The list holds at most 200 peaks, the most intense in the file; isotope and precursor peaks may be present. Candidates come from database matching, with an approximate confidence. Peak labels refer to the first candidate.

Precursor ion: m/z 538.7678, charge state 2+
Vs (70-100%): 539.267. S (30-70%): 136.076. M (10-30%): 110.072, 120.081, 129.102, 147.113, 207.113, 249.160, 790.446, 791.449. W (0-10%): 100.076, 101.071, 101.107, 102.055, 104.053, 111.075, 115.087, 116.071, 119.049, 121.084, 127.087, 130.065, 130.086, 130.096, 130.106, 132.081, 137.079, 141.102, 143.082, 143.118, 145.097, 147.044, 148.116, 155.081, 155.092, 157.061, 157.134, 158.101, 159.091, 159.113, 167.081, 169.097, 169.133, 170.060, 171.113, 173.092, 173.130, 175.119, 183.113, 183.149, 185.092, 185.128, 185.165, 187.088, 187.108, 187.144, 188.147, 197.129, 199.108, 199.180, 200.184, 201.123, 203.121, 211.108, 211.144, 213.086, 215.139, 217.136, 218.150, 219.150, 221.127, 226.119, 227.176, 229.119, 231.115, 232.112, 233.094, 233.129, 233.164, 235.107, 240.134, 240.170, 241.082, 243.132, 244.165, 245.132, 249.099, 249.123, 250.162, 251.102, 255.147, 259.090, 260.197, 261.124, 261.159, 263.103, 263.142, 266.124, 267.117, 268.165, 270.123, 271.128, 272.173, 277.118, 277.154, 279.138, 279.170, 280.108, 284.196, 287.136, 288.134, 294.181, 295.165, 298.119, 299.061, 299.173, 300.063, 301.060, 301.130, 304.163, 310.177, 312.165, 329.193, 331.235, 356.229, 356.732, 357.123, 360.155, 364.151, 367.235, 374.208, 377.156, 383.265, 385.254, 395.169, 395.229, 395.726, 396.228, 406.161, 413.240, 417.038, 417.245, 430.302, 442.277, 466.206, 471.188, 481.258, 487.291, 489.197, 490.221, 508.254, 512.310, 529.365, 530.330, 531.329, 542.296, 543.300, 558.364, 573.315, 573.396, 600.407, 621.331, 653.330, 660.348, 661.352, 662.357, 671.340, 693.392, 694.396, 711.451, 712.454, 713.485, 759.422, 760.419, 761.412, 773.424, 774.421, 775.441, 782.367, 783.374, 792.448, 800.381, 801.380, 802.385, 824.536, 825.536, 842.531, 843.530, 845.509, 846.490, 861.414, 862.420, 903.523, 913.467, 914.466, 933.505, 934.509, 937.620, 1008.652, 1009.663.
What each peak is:
y1 +K	147.113
y2 +F	294.181
y3 +T	395.229
y4 +F	542.296
y5 +E	671.340
y6 +E	800.381
y7 +L	913.467
b2 +YL	277.154
y1-H2O	129.102
y1-NH3	130.086
y4-NH3²⁺	263.142
y5-H2O	653.330
y6-H2O	782.367
a2	249.160
internal EEF	406.161
imm K	101.107
imm E	102.055
imm F	120.081
imm Y	136.076
imm F+i	121.084
imm Y+i	137.079
y1+i	148.116
a2+i	250.162
y4+i	543.300
y6-H2O+i	783.374
y6+i	801.380
y6+2i	802.385
y7+i	914.466
Putative peptide: YLEEFTFK
Certainty: confident, 99%
Elemental formula: C53H73N9O15
Calculated monoisotopic mass: 1075.5226 Da
Intensity explained: 30%
Bonds covered: 7 of 7
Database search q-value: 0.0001
Protein match: E3 ubiquitin-protein ligase listerin (Ltn1, Q9VW09)
Residues: 1442-1449
Protein's organism: Drosophila melanogaster
Neutral mass: 1075.521 Da
Order not fixed by the main ion series: none

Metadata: The sample originates from Drosophila melanogaster. Digestion protease: trypsin. Peptides were fragmented with HCD and the spectra were recorded on Q Exactive.